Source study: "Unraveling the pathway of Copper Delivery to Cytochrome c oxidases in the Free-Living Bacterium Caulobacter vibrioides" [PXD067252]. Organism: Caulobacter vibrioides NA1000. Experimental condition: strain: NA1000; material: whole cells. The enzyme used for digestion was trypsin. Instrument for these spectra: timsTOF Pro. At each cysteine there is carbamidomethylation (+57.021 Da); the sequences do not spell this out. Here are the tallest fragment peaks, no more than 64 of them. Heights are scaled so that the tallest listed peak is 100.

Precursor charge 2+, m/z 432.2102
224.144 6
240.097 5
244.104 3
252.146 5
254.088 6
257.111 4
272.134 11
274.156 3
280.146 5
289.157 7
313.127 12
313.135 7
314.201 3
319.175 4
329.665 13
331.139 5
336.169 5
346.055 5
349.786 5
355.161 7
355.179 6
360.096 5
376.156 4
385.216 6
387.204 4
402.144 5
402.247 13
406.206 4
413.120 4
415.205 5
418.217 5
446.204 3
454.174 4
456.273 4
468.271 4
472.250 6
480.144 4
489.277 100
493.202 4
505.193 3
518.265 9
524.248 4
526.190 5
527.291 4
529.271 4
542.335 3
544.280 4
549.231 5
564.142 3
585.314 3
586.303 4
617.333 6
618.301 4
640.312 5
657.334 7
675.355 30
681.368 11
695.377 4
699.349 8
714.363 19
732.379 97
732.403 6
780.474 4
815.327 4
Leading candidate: MGWSINR
Reliability: 0.90
Mods: none; Error: -7.1 ppm; Matched intensity: 57%; Backbone bonds with an ion: 5 of 6; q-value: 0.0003; From protein: Major facilitator superfamily transporter (CCNA_01576, A0A0H3C8B3); Protein positions: 304-310; Taxon: Caulobacter vibrioides; Observed mass: 862.406 Da; Residues the ladder does not order: N6-R7
Fragment ions:
272.134: y2-NH3
289.157: y2
313.127: int GWS-H2O
329.665: y5-NH3(2+)
331.139: int GWS
385.216: y3-NH3
387.204: int WSI
402.247: y3
472.250: y4-NH3
489.277: y4
675.355: y5
714.363: y6-H2O
732.379: y6